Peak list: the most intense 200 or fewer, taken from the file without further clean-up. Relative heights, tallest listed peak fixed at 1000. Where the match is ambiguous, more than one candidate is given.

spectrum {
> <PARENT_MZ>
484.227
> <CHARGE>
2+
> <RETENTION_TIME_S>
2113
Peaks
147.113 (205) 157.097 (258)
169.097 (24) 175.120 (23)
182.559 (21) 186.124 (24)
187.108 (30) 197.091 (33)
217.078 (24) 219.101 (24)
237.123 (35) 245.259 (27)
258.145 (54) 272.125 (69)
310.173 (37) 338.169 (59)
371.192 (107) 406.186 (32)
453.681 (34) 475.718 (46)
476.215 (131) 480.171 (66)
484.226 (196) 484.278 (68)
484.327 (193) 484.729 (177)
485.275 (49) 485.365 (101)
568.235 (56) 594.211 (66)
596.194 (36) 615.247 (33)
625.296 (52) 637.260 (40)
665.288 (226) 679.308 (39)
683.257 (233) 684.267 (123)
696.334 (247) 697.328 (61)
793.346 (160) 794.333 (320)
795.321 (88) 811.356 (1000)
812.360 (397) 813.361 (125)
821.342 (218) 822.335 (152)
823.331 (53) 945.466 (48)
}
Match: GVDADNVQK, carrying a sodium ion in place of a proton (+21.982 Da) at an undetermined site
Confidence: good
Protein match: Chalcone isomerase domain-containing protein (Bd1761, Q6MM80) | Protein's organism: Bdellovibrio bacteriovorus | Neutral mass: 966.439 Da
Peak identities:
811.356,y7
812.360,y7 isotope
794.333,y7-NH3
157.097,b2
696.334,y6
821.342,b8
147.113,y1
484.226,precursor 2+
484.729,precursor 2+ isotope
793.346,y7-H2O
813.361,y7 2nd isotope
272.125,b3
594.211,b6
480.171,b5
258.145,y2-NH3
625.296,y5
475.718,precursor-NH3 2+
679.308,y6-NH3
406.186,y7 2+

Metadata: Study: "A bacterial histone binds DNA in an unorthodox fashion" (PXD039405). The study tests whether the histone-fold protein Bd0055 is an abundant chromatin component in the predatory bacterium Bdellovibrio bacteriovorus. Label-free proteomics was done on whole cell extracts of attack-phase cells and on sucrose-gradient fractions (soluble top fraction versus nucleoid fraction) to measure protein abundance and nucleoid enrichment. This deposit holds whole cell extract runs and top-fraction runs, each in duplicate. Proteins were digested with trypsin. Fragmentation used: HCD.